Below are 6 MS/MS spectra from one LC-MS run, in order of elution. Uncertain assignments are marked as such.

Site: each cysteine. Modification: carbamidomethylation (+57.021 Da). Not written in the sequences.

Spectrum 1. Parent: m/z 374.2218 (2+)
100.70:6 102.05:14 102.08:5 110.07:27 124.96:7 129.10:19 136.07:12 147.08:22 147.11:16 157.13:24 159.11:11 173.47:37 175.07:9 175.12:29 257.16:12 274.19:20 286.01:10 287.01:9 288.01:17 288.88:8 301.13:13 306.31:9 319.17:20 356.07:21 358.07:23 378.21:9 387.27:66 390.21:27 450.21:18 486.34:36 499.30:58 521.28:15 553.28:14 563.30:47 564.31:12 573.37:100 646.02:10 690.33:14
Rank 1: SSSVIVR - 90%
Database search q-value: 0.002
From protein: Ubiquitin-protein ligase E3 RBBP6 family protein (mpe1, B6K0V3)
Neutral mass: 746.429 Da
Ion assignments:
y1 +R: 175.12
y2 +V: 274.19
y3 +I: 387.27
y4 +V: 486.34
y5 +S: 573.37
b2 +SS: 175.07
y2-NH3: 257.16
a2: 147.08

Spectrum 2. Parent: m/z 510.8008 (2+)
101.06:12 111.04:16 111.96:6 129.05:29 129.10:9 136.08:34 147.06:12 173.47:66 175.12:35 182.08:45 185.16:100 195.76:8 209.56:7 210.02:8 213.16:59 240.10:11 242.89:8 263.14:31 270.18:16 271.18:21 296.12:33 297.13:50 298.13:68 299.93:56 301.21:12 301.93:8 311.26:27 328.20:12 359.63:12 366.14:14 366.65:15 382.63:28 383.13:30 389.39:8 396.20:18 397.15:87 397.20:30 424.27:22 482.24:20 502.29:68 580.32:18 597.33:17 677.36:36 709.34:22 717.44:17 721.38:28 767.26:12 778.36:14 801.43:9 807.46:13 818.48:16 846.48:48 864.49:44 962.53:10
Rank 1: RGPLPPVER - 80%
Neutral mass: 1019.587 Da
Ion assignments:
y1 +R: 175.12
y5: 597.33
y7 +PL: 807.46
y8 +G: 864.49
b4: 424.27
b7 +PPV: 717.44
b8 +E: 846.48
y5-NH3: 580.32
a8: 818.48
p-NH3^2: 502.29

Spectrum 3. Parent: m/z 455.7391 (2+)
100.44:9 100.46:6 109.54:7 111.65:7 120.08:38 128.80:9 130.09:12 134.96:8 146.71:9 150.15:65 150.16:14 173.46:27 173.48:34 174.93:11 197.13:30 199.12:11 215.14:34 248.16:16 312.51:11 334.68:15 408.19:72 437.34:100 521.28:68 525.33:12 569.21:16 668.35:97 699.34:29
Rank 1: EIFLCTK - 80%
Neutral mass: 909.464 Da
Ion assignments:
y2 +TK: 248.16
y3 +C: 408.19
y4 +L: 521.28
y5 +F: 668.35
y5^2: 334.68
y1-NH3: 130.09
a2: 215.14
Imm-F: 120.08

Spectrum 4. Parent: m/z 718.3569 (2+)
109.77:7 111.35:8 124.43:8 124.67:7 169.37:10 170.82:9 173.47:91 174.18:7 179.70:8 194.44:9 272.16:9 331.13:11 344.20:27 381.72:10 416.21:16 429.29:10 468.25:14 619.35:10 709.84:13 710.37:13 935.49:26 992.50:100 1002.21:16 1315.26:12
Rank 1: SGEGIGPQEYTGIK - 90%
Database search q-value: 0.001
From protein: leucine--tRNA ligase (lrs1, B6JZH5)
Neutral mass: 1434.699 Da
Ion assignments:
y6: 710.37
y8 +PQ: 935.49
y8^2: 468.25
y9 +G: 992.50
b4: 331.13
p-NH3^2: 709.84

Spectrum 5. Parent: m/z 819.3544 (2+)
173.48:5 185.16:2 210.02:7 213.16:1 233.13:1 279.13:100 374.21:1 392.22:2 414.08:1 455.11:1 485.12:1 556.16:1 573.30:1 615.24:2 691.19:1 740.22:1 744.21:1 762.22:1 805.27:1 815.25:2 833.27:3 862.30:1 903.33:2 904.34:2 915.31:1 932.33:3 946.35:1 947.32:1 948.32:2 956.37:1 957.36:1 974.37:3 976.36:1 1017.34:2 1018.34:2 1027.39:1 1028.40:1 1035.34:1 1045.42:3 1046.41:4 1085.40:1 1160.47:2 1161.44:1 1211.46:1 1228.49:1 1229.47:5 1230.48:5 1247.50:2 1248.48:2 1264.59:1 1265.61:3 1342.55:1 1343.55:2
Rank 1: [-17.0265]-QM[+15.9949]DAM[+15.9949]RVQGAGSSER - 45%
Neutral mass: 1636.694 Da
Ion assignments:
y12: 1264.59
b11: 1160.47
b12 +S: 1247.50
b12-NH3: 1230.48
b12-H2O^2: 615.24

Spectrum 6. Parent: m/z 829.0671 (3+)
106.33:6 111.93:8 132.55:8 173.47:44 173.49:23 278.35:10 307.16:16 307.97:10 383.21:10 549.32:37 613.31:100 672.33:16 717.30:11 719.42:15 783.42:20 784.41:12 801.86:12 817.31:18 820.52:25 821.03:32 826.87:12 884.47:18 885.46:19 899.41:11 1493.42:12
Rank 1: VNCAENEPLGEFQLTGIPPM[+15.9949]PR - 60%
Neutral mass: 2484.179 Da
Ion assignments:
y5: 613.31
y5^2: 307.16
y7 +GI: 783.42
y8 +T: 884.47
b7: 817.31
y5-CH4SO: 549.32
y7-CH4SO: 719.42
internal PLGEFQ: 672.33

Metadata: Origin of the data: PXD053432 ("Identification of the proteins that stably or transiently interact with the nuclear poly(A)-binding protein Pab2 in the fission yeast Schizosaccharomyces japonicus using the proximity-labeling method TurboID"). The sample was prepared from Schizosaccharomyces japonicus. The study asks which proteins stably or transiently associate with the nuclear poly(A)-binding protein Pab2 in fission yeast Schizosaccharomyces japonicus, as part of work on Pab2's role in centromeric heterochromatin. Biotinylated proteins from a strain expressing Pab2-TurboID were compared with those from the untagged parental strain. Cells lysed in RIPA buffer; biotinylated proteins captured on streptavidin beads, trypsin-digested, desalted on SOLAµ plates; label-free nanoLC-MS/MS (Easy-nLC 1200, 60-min C18 gradient) on Orbitrap Fusion; MaxQuant search. The proteins had been digested by trypsin. MS instrument: Orbitrap Fusion | fragmentation: HCD.